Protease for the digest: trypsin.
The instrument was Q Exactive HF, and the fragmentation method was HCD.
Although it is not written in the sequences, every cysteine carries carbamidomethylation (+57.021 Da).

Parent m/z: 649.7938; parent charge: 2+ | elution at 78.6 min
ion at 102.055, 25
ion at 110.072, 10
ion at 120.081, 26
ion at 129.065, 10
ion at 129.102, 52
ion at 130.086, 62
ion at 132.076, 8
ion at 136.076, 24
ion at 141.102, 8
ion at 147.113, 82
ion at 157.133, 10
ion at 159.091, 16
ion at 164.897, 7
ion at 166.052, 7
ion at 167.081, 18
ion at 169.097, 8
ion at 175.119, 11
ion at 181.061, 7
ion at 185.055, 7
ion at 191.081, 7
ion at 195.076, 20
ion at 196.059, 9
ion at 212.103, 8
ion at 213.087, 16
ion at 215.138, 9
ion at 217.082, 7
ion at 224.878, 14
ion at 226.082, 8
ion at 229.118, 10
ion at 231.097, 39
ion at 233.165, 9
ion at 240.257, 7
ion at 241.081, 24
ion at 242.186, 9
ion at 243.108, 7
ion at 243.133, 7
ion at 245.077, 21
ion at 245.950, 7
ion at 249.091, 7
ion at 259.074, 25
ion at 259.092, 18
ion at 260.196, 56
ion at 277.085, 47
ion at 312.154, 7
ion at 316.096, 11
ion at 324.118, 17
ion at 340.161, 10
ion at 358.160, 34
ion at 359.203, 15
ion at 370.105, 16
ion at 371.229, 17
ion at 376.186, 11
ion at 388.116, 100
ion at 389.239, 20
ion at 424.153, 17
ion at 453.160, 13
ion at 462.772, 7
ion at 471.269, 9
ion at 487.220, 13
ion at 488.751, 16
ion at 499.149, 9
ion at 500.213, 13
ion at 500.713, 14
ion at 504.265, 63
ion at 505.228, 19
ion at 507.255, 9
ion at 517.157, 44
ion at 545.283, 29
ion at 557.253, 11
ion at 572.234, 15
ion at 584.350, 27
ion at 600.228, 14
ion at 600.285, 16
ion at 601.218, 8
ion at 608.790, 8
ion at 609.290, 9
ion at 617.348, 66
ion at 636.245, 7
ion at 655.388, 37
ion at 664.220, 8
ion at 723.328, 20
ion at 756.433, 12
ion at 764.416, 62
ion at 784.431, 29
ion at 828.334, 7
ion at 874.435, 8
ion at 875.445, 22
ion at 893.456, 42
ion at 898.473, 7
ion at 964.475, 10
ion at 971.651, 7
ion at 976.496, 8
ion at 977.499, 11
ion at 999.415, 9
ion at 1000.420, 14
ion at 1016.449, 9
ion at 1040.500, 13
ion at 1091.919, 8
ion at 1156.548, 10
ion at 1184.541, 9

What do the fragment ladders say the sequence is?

A neutral mass of 1297.573 Da follows from the precursor at m/z 649.7938 with charge 2+.

y fragments, read from the C-terminus, starting with one water and one proton (19.018):
y1 147.113: +128.095 = K
y2 260.196: +113.083 = L/I
y3 389.239: +129.043 = E
y4 504.265: +115.026 = D
y5 617.348: +113.083 = L/I
y6 764.416: +147.068 = F
y7 893.456: +129.040 = E
y8 1040.500: +147.044 = M(+15.99)
The whole peptide (MH+) lies 258.08 above the last y ion, matching tentatively E + E

Result: {258.08}M(ox)EFLDELK, incomplete where a mass is shown. L stands for leucine or isoleucine, which have the same mass.

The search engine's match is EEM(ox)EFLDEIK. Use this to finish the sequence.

The gap of 258.08 is EE, calculated 258.085.
Whole peptide: calculated 1297.575 Da, measured 1297.573.

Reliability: confident
Annotation: 102.055 = a1, 120.081 = Imm-F, 129.102 = y1-H2O, 130.086 = y1-NH3, 147.113 = y1, 215.138 = int(EI-CO), 217.082 = int(DE-CO), 229.118 = int(LD), 231.097 = a2, 241.081 = b2-H2O, 242.186 = y2-H2O, 243.133 = int(EI), 245.077 = int(DE), 249.091 = int(EM(ox)-CO), 259.074 = int(EM(ox)-H2O), 259.092 = b2, 260.196 = y2, 277.085 = int(EM(ox)), 358.160 = int(LDE), 371.229 = y3-H2O, 376.186 = int(FLD), 388.116 = b3-H2O, 389.239 = y3, 424.153 = int(M(ox)EF), 504.265 = y4, 505.228 = int(EFLD), 517.157 = b4-H2O, 617.348 = y5, 664.220 = b5-H2O, 764.416 = y6, 875.445 = y7-H2O, 893.456 = y7, 976.496 = y8-CH4SO, 1040.500 = y8